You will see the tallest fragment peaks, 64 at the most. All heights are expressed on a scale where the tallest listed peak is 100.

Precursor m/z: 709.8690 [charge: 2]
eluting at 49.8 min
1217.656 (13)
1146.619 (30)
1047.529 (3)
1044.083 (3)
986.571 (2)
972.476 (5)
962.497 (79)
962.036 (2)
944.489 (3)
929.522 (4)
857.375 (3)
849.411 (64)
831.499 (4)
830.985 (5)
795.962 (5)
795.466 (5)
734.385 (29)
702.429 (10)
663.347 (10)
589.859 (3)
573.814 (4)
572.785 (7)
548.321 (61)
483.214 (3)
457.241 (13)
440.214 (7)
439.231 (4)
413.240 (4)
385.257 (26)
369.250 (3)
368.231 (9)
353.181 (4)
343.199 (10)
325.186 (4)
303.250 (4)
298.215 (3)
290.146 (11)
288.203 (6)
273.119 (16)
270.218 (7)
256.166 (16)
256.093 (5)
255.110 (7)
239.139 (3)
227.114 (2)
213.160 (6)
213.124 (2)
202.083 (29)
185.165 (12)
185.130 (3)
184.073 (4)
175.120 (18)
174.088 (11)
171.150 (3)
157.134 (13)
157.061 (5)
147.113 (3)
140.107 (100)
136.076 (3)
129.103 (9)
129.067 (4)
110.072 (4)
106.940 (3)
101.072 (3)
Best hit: NSAK(+56.03)LDADYPLR
Match probability: 90%
Intensity explained: 66% | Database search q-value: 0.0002 | Protein: Density-regulated protein (DENR, O43583) | Organism: Homo sapiens
Fragment annotation:
imm. Y	136.08
a2	174.09
y1	175.12
b2-H2O	184.07
b2	202.08
b3-H2O	255.11
b3-NH3	256.09
AK(+56.03) internal	256.17
K(+56.03)L-CO internal	270.22
b3	273.12
y2	288.20
K(+56.03)L internal	298.22
SAK(+56.03)-H2O internal	325.19
SAK(+56.03) internal	343.20
y3-NH3	368.23
AK(+56.03)L internal	369.25
y3	385.26
K(+56.03)LD internal	413.24
b4-H2O	439.23
b4-NH3	440.21
b4	457.24
y4	548.32
y9^2+	573.81
y5	663.35
y6	734.39
y7	849.41
y8-H2O	944.49
y8	962.50
y9	1146.62
y10	1217.66

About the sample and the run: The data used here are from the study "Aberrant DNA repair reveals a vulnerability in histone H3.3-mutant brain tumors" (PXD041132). The sample material stems from Homo sapiens. Recorded for this sample: strain: U2OS; material: cells (histone gel bands from total extract). Protease used: trypsin. MS2 spectra: HCD, acquired on Q Exactive HF.